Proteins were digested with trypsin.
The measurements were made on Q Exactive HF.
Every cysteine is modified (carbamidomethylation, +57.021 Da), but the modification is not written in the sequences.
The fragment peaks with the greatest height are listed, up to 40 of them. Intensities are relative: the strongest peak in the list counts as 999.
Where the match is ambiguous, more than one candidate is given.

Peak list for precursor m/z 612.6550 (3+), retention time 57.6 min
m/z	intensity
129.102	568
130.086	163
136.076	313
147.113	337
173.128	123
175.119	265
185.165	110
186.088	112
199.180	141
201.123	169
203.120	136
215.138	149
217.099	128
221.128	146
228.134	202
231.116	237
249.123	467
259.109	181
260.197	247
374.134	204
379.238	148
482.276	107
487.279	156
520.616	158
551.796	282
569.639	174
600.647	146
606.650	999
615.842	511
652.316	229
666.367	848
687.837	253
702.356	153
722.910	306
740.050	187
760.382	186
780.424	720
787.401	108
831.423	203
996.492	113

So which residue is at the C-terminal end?
Arginine [R].

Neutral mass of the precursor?
Using (m/z − 1.00728) × 3, the mass is 1834.943 Da.

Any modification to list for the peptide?
No, nothing to report.

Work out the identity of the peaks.
y1 at 175.119, y6 2+ at 379.238, y8 2+ at 487.279, y9 2+ at 551.796, y10 2+ at 615.842, y11 2+ at 666.367, y12 2+ at 722.910, y12 3+ at 482.276, y13 2+ at 780.424, y13 3+ at 520.616, y14 3+ at 569.639, b14 2+ at 831.423, b2-H2O at 259.109, b3-H2O at 374.134, a2 at 249.123, parent-H2O 3+ at 606.650, int LT at 215.138

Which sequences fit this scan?
EFDLTKESELAELRR
Confidence in the match: confident, 99%